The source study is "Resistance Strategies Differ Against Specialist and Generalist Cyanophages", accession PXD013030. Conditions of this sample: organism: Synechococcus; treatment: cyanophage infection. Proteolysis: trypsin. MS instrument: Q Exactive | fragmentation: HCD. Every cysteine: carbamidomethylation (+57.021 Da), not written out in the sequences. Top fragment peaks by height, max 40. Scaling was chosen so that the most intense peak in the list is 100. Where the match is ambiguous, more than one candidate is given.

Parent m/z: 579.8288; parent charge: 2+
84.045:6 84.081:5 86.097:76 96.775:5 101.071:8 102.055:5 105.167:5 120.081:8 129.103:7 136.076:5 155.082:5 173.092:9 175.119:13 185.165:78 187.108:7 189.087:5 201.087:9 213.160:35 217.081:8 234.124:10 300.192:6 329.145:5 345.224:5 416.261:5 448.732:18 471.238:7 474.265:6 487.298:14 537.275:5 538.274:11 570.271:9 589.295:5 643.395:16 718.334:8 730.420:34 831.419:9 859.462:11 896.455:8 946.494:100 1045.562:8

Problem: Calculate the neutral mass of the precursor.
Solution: First m/z − 1.00728, then × 2: 1157.643 Da.

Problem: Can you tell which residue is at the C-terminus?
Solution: Residue: arginine (R).

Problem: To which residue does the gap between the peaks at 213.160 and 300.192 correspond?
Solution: It works out to 87.032, which fits serine (S) (residue mass 87.032).

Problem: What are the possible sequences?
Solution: IVSESGVAAGIR (0.99)

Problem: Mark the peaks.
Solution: 946.494 (y10+), 185.165 (a2+), 86.097 (imm. L/I), 213.160 (b2+), 730.420 (y8+), 487.298 (y5+), 175.119 (y1+), 859.462 (y9+), 217.081 (int SE), 1045.562 (y11+), 187.108 (int VS), 84.045 (imm. E-H2O), 300.192 (b3+), 416.261 (y4+), 189.087 (int SE-CO), 102.055 (imm. E), 345.224 (y3+)

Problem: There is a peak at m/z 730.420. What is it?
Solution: Assignment for m/z 730.420: y8+, i.e. the last 8 residues (SGVAAGIR), charge 1+.

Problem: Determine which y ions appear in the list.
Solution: y1, y3, y4, y5, y8, y9, y10 and y11.